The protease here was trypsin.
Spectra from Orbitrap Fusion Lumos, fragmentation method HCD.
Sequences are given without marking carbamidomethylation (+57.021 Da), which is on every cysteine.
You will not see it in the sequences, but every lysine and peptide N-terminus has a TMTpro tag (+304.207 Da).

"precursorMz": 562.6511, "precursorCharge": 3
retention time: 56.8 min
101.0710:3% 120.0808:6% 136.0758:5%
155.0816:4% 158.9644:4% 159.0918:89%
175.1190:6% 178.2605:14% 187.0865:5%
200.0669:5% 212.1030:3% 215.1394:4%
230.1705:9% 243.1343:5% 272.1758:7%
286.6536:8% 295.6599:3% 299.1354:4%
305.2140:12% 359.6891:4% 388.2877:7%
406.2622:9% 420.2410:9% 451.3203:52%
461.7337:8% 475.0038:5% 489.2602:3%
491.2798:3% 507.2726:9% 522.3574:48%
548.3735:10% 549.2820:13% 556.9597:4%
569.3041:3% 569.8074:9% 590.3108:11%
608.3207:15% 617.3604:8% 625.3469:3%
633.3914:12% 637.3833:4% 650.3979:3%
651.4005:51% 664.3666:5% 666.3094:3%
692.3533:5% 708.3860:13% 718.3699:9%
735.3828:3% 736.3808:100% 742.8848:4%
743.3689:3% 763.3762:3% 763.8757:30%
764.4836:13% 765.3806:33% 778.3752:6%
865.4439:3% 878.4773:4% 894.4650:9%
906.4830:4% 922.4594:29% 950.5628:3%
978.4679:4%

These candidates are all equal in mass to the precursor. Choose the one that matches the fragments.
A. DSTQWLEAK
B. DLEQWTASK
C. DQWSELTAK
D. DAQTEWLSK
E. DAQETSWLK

Option A. How many b and y ions match? 10 for A, 2 for B, 3 for C, 3 for D and 3 for E.

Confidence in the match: confident, 99%
Fragment matches:
imm Q: 101.0710
imm W: 159.0918
int LE-CO: 215.1394
int LE: 243.1343
tag ion: 305.2140
b1: 420.2410
y1: 451.3203
b2-H2O: 489.2602
b2: 507.2726
y2: 522.3574
b3-H2O: 590.3108
b3: 608.3207
y8-NH3^2+: 625.3469
y3-H2O: 633.3914
y3: 651.4005
a4: 708.3860
b4-H2O: 718.3699
b4: 736.3808
y4: 764.4836
a5: 894.4650
b5: 922.4594
y5: 950.5628